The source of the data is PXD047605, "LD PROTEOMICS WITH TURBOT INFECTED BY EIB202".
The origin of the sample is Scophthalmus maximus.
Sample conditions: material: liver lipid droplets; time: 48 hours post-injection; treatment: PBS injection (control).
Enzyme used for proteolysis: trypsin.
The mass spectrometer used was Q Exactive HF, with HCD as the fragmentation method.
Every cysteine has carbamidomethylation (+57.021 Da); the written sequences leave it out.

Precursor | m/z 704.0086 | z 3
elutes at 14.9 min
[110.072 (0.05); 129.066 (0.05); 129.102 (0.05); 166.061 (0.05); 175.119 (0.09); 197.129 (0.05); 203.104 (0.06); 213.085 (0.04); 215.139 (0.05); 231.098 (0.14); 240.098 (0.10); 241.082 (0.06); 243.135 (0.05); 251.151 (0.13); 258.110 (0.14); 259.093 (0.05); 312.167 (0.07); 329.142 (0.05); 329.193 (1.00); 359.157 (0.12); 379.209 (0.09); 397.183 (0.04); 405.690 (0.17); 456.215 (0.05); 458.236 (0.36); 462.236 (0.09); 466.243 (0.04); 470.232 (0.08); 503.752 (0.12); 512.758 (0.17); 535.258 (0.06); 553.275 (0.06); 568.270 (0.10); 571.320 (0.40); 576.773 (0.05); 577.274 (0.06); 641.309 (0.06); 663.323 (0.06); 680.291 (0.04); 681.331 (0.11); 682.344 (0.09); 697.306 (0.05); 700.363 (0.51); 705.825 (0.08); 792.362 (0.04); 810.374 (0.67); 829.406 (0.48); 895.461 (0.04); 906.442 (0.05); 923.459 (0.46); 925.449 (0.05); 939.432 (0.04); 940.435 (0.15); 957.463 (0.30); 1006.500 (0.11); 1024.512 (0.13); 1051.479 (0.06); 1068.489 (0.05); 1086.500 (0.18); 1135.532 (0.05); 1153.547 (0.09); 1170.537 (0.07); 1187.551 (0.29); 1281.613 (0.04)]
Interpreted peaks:
175.119: y1 +R
329.193: y3 +PG
458.236: y4 +E
571.320: y5 +L
700.363: y6 +E
829.406: y7 +E
957.463: y8 +Q
1086.500: y9 +E
1187.551: y10 +T
251.151: b2 +IH
379.209: b3 +Q
466.243: b4 +S
553.275: b5 +S
681.331: b6 +Q
810.374: b7 +E
405.690: b7^2
923.459: b8 +I
462.236: b8^2
1024.512: b9 +T
512.758: b9^2
1153.547: b10 +E
577.274: b10^2
1281.613: b11 +Q
641.309: b11^2
705.825: b12^2 +E
312.167: y3-17
940.435: y8-17
470.232: y8-18^2
1068.489: y9-18
1170.537: y10-17
535.258: b5-18
663.323: b6-18
792.362: b7-18
397.183: b7-17^2
906.442: b8-17
1006.500: b9-18
503.752: b9-18^2
1135.532: b10-18
568.270: b10-18^2
895.461: a8
197.129: int(IT-18)
203.104: int(TE-28)
213.085: int(TE-18)
215.139: int(IT)
231.098: int(TE)
240.098: int(QE-18)
241.082: int(EE-18)
243.135: int(EI)
258.110: int(QE)
259.093: int(EE)
359.157: int(TEQ)
110.072: immonium H
First choice: IHQSSQEITEQEELEPGR [high]
Elemental formula: C87H140N26O35; Calculated monoisotopic mass: 2108.9974 Da; Precursor mass error: +3.1 ppm; Explained intensity: 93%; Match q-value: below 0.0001; Observed mass: 2109.004 Da; Order not shown by the fragments: I1-H2, P16-G17